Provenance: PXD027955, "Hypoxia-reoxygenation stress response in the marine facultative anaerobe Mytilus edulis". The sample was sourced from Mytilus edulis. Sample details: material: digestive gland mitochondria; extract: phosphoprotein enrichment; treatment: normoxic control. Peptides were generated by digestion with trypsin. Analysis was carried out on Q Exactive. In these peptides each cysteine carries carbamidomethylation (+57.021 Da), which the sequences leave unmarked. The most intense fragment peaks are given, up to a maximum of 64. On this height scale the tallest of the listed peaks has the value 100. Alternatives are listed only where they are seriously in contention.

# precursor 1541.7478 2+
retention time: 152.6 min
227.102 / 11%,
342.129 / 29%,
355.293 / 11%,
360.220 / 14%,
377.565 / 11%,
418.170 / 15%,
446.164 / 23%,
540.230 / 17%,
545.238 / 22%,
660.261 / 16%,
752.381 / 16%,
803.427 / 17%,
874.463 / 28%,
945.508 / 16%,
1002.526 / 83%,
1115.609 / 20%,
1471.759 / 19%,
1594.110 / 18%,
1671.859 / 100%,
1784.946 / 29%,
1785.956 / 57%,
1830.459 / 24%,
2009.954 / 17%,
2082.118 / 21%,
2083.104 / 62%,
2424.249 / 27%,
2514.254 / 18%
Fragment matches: 360.220 y4, 803.427 y8, 874.463 y9 +A, 945.508 y10 +A, 1002.526 y11 +G, 1115.609 y12 +L, 1471.759 y15 +NEL, 1671.859 y17 +AE, 1784.946 y18 +I, 2082.118 y21 +PTV, 446.164 b4, 545.238 b5 +V, 660.261 b6 +D, 418.170 a4, 227.102 int PE, 342.129 int DPE, 540.230 int PEDPT, 1785.956 y18 isotope
Candidate peptides:
1) GSDWVDPEDPTVIAENELLGAANSIEAAAK, 90%
Modified residues: none; Monoisotopic mass: 3081.4779 Da; Mass error: +1.0 ppm; Backbone bonds with an ion: 13 of 29; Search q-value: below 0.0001; Organism: Mytilus edulis; Precursor neutral mass: 3081.481 Da; Order taken from the database: G1-W4, P7-D9, P10-V12, A14-E15, N16-L18, N23-E26, A27-K30